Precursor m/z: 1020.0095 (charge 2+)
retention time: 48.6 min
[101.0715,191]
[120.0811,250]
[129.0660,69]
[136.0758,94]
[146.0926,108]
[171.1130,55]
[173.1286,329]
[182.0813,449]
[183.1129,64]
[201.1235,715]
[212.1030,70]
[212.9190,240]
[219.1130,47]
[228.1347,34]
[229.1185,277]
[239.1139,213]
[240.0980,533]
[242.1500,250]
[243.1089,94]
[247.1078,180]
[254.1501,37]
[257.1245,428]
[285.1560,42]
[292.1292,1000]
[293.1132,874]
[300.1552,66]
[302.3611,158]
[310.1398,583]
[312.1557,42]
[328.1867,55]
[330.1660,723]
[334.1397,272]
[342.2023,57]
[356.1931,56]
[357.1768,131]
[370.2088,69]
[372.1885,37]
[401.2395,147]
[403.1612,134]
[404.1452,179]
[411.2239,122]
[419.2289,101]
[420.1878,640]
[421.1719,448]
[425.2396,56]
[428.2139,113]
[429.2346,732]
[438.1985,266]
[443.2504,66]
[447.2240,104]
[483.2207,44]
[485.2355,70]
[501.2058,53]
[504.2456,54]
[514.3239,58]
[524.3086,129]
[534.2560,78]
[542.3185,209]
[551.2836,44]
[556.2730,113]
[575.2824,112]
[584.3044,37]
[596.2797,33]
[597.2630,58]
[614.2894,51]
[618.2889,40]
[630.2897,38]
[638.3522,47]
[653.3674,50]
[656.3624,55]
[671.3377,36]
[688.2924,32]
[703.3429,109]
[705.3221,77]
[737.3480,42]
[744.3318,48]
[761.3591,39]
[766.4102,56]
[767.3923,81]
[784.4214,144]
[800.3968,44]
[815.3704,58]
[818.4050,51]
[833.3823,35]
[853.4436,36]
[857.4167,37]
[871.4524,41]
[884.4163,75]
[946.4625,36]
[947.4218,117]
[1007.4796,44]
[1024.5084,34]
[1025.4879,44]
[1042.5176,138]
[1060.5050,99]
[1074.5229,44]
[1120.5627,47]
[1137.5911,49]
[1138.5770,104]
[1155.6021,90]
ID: TVEVINQSNGLFADIQQY
Certainty: 0.99
Modifications: none
Calculated monoisotopic mass: 2038.0007 Da
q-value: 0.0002
Observed mass: 2038.004 Da
Residues whose order the peaks leave open: T1-V2, N9-G10, A13-D14
Peak annotations: immonium Q at 101.0715 | immonium F at 120.0811 | immonium Y at 136.0758 | int GL at 171.1130 | a2+ at 173.1286 | y1+ at 182.0813 | b2-H2O+ at 183.1129 | b2+ at 201.1235 | int FA at 219.1130 | int IN at 228.1347 | int VE at 229.1185 | int IQ at 242.1500 | int NQ at 243.1089 | int QQ at 257.1245 | int NGL at 285.1560 | y2-H2O+ at 292.1292 | y2-NH3+ at 293.1132 | int ADI at 300.1552 | y2+ at 310.1398 | b3-H2O+ at 312.1557 | int VEV at 328.1867 | b3+ at 330.1660 | int FAD at 334.1397 | int EVI at 342.2023 | int INQ at 356.1931 | int DIQ at 357.1768 | int IQQ at 370.2088 | int SNGL at 372.1885 | a4+ at 401.2395 | b4-H2O+ at 411.2239 | y3-H2O+ at 420.1878 | y3-NH3+ at 421.1719 | int ADIQ at 428.2139 | b4+ at 429.2346 | y3+ at 438.1985 | int LFAD at 447.2240 | int DIQQ at 485.2355 | a5+ at 514.3239 | b5-H2O+ at 524.3086 | y4-NH3+ at 534.2560 | b5+ at 542.3185 | y4+ at 551.2836 | b6-H2O+ at 638.3522 | b6+ at 656.3624 | y6+ at 737.3480 | b7-H2O+ at 766.4102 | b7-NH3+ at 767.3923 | b7+ at 784.4214 | b8-H2O+ at 853.4436 | b8+ at 871.4524 | y7+ at 884.4163 | b10-H2O+ at 1024.5084 | b10-NH3+ at 1025.4879 | b10+ at 1042.5176 | b11-H2O+ at 1137.5911 | b11-NH3+ at 1138.5770 | b11+ at 1155.6021

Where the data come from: Species sampled: Legionella pneumophila. Digestion was done with trypsin. These are HCD spectra acquired on Q Exactive.